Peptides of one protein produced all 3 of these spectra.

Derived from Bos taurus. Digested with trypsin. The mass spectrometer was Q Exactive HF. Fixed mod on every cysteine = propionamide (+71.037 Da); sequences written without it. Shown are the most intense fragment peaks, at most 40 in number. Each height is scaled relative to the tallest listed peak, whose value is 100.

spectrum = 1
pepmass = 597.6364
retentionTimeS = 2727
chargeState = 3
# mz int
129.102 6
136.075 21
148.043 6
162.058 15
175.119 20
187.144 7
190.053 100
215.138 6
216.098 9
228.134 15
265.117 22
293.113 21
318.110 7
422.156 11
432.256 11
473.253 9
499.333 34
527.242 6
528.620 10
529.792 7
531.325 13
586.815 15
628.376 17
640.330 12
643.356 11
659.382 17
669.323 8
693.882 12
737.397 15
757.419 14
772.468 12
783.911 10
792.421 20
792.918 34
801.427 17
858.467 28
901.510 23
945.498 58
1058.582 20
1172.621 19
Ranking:
- (ac)-M(ox)QSTLNLSTEEPVKR - 99%
Fragment annotation: 162.058 = a1; 175.119 = y1; 187.144 = internal TL-CO; 190.053 = b1; 215.138 = internal TL; 216.098 = internal QS; 228.134 = internal LN; 318.110 = b2; 473.253 = y8++; 499.333 = y4; 529.792 = y9++; 586.815 = y10++; 628.376 = y5; 643.356 = y11++; 669.323 = b6-CH4SO; 693.882 = y12++; 737.397 = y13++; 757.419 = y6; 792.421 = y14-H2O++; 792.918 = y14-NH3++; 801.427 = y14++; 858.467 = y7; 945.498 = y8; 1058.582 = y9; 1172.621 = y10
Looks chimeric with: YEELQVTVGR, 2+, precursor 597.31. Ions: 293.113 = b2; 422.156 = b3; 432.256 = y4; 531.325 = y5; 659.382 = y6; 772.468 = y7; 901.510 = y8

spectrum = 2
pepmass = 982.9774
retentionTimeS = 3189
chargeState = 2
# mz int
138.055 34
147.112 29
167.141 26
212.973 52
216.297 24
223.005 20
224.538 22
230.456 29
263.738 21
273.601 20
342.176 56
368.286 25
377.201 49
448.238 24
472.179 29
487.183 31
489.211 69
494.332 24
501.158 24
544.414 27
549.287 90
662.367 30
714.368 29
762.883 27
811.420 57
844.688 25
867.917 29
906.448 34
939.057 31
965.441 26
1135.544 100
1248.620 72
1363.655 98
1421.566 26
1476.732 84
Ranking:
- VNQM(ox)LDLTQDEITATEK - 99%
Fragment annotation: 147.112 = y1; 342.176 = b3; 377.201 = y3; 448.238 = y4; 472.179 = b4-NH3; 489.211 = b4; 549.287 = y5; 662.367 = y6; 1135.544 = y10; 1248.620 = y11; 1363.655 = y12; 1476.732 = y13

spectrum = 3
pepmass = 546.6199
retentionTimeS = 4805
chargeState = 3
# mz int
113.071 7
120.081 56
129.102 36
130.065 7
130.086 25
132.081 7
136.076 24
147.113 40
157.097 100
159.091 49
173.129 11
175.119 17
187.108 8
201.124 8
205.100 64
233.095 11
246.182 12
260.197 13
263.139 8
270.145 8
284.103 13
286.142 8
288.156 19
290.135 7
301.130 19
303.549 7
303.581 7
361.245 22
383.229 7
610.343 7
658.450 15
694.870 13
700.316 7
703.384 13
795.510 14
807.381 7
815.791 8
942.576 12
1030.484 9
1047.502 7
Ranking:
- TMWNYFHSVLLVK - 99%
Fragment annotation: 120.081 = immonium F; 129.102 = y1-H2O; 130.086 = y1-NH3; 136.076 = immonium Y; 147.113 = y1; 159.091 = immonium W; 187.108 = internal SV; 205.100 = a2; 233.095 = b2; 246.182 = y2; 301.130 = internal WN; 610.343 = y10++; 658.450 = y6; 694.870 = y11-NH3++; 703.384 = y11++; 795.510 = y7; 942.576 = y8

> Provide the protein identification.
Ectonucleotide pyrophosphatase/phosphodiesterase family member 3 (ENPP3, P15396).

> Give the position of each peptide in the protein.
MQSTLNLSTEEPVKR (1-15), VNQMLDLTQDEITATEK (588-604), TMWNYFHSVLLVK (722-734).

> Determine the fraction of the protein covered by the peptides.
They cover 5% of the protein, 45 of its 874 residues.